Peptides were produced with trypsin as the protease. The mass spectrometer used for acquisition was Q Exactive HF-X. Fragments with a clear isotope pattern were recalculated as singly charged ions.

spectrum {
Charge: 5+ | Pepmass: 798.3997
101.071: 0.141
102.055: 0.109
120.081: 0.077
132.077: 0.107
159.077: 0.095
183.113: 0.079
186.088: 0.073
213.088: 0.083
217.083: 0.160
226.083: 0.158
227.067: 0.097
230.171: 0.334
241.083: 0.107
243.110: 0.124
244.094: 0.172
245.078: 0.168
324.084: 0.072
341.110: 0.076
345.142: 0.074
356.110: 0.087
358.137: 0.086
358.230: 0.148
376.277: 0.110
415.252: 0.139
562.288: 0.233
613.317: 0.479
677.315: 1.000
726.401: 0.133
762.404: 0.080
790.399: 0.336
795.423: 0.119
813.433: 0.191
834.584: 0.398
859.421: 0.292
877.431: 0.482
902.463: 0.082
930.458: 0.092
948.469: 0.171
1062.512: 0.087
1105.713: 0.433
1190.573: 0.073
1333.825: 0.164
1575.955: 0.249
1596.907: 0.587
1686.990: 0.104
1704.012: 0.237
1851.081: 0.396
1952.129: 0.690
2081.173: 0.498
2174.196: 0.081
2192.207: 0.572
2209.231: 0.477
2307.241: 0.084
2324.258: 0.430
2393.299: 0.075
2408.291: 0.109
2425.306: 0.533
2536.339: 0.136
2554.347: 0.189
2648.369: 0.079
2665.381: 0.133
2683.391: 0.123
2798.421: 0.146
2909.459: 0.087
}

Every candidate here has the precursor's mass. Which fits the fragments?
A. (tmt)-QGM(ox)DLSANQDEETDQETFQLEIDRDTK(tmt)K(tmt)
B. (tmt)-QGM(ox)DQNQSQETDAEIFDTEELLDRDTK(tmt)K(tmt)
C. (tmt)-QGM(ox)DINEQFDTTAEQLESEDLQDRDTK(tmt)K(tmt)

A; (tmt)-QGM(ox)DLSANQDEETDQETFQLEIDRDTK(tmt)K(tmt). The number of matched b and y ions is 24 for A, 9 for B and 8 for C.

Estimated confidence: 99%
Marked peaks: 376.277 is y1; 834.584 is y3; 1105.713 is y5; 1333.825 is y7; 1575.955 is y9; 1704.012 is y10; 1851.081 is y11; 1952.129 is y12; 2081.173 is y13; 2209.231 is y14; 2324.258 is y15; 2425.306 is y16; 2554.347 is y17; 2683.391 is y18; 2798.421 is y19; 358.230 is b1; 415.252 is b2; 562.288 is b3; 677.315 is b4; 790.399 is b5; 877.431 is b6; 948.469 is b7; 1062.512 is b8; 1190.573 is b9; 1686.990 is y10-17; 2192.207 is y14-17; 2307.241 is y15-17; 2408.291 is y16-17; 2536.339 is y17-18; 2665.381 is y18-18; 2909.459 is y20-17; 613.317 is b4-64; 726.401 is b5-64; 813.433 is b6-64; 859.421 is b6-18; 930.458 is b7-18; 762.404 is a5; 159.077 is SA internal; 186.088 is AN internal; 217.083 is TD internal; 227.067 is DE-18 internal; 243.110 is NQ internal; 244.094 is QD internal; 245.078 is DE internal; 345.142 is TDQ internal; 358.137 is NQD internal; 101.071 is imm(Q); 102.055 is imm(E); 120.081 is imm(F); 230.171 is cleaved tag